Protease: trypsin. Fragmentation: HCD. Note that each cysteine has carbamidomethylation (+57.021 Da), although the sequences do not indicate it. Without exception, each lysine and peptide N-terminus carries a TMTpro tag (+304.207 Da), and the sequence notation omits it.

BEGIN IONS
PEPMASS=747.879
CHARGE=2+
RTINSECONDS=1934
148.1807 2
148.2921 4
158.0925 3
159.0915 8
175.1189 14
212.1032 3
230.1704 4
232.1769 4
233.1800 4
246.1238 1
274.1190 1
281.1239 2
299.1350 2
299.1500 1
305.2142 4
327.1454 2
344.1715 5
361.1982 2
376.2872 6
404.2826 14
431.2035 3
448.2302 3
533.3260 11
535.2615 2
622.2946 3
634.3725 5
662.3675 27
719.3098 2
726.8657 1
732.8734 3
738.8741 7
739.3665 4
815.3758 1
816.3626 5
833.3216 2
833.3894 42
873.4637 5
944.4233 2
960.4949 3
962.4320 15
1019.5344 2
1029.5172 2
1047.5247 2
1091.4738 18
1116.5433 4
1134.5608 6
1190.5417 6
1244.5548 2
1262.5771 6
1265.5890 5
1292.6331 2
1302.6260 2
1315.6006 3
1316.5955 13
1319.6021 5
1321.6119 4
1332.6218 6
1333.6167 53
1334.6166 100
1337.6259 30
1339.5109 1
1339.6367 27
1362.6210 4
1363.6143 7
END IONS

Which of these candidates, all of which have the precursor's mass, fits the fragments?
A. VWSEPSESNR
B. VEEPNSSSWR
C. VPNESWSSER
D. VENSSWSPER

B, i.e. VEEPNSSSWR. Count the b and y ions that match: 3 for A, 15 for B, 3 for C and 5 for D.

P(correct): 99%
Annotation: {"158.0925": "y_1-17", "159.0915": "imm. W", "175.1189": "y_1", "212.1032": "internal-PN", "246.1238": "internal-SW-28", "274.1190": "internal-SW", "281.1239": "internal-PNS-18", "299.1350": "internal-PNS", "305.2142": "whole tag", "344.1715": "y_2-17", "361.1982": "y_2", "376.2872": "a_1", "404.2826": "b_1", "431.2035": "y_3-17", "448.2302": "y_3", "533.3260": "b_2", "535.2615": "y_4", "622.2946": "y_5", "634.3725": "a_3", "662.3675": "b_3", "719.3098": "y_6-17", "738.8741": "prec-18^2", "739.3665": "prec-17^2", "815.3758": "y_7-18", "816.3626": "y_7-17", "833.3894": "y_7", "873.4637": "b_5", "944.4233": "y_8-18", "960.4949": "b_6", "962.4320": "y_8", "1019.5344": "a_7", "1029.5172": "b_7-18", "1047.5247": "b_7", "1091.4738": "y_9", "1116.5433": "b_8-18", "1134.5608": "b_8", "1302.6260": "b_9-18"}